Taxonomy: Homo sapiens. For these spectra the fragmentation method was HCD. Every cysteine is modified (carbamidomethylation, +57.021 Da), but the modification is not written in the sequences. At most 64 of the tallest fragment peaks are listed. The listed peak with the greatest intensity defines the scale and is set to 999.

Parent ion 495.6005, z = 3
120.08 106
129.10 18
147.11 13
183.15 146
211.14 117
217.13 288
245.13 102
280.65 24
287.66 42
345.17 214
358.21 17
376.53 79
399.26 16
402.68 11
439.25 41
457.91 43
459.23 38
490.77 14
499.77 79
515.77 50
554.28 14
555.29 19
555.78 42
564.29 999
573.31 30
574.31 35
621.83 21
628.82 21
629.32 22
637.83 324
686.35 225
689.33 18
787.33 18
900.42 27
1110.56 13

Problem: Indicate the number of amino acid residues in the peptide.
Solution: Residue count: 12.

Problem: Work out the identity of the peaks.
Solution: 574.31 y4, 287.66 y4++, 689.33 y5 +D, 345.17 y5++, 402.68 y6++ +D, 459.23 y7++ +I, 515.77 y8++ +I, 564.29 y9++ +P, 376.53 y9+++, 637.83 y10++ +F, 686.35 y11++ +P, 457.91 y11+++, 211.14 b2 +LP, 358.21 b3 +F, 787.33 y6-NH3, 900.42 y7-NH3, 1110.56 y9-NH3, 555.29 y9-H2O++, 555.78 y9-NH3++, 628.82 y10-H2O++, 629.32 y10-NH3++, 183.15 a2, 217.13 internal PF-CO, 245.13 internal PF, 439.25 internal PIID, 554.28 internal PIIDD, 120.08 imm F

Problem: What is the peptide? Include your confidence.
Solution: LPFPIIDDRNRE
Assignment confidence: high, 99%